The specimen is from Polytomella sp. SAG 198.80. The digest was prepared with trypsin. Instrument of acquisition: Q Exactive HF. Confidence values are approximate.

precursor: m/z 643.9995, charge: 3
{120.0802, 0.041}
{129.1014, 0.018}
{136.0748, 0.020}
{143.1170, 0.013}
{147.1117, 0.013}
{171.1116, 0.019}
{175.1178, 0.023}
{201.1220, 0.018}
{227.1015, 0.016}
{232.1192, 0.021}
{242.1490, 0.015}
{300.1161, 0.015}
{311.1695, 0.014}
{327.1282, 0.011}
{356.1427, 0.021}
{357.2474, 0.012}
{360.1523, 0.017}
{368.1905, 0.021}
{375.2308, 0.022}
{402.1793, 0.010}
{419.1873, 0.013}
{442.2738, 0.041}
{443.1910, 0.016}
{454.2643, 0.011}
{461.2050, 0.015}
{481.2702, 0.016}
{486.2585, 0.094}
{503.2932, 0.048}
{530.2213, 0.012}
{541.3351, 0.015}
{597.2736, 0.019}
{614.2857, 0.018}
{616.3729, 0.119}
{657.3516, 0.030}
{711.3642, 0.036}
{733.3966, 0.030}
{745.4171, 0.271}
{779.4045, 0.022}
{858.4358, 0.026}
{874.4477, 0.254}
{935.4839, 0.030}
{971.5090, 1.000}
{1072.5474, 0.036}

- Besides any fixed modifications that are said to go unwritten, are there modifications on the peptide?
  No modifications to list.

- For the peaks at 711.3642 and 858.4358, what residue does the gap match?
  The difference is 147.0716, which corresponds to phenylalanine (F), residue mass 147.0684.

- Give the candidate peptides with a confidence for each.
  VAAGLSPDFTPEELQSIR (99%)

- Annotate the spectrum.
  971.5090: y8+, 745.4171: y6+, 874.4477: y7+, 616.3729: y5+, 486.2585: y8++, 503.2932: y4+, 120.0802: immonium F, 1072.5474: y9+, 711.3642: b8+, 858.4358: b9+, 175.1178: y1+, 375.2308: y3+, 356.1427: internal PEE, 171.1116: b2+, 201.1220: internal LS, 360.1523: internal PDF, 227.1015: internal PE, 481.2702: b6-H2O+, 242.1490: b3+, 300.1161: internal SPD, 143.1170: a2+

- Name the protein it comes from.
  Uncharacterized protein (PPAR00522_LOCUS12824, A0A7S0V0L4, Polytomella parva), residues 197 to 214.

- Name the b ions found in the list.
  b2, b3, b8 and b9.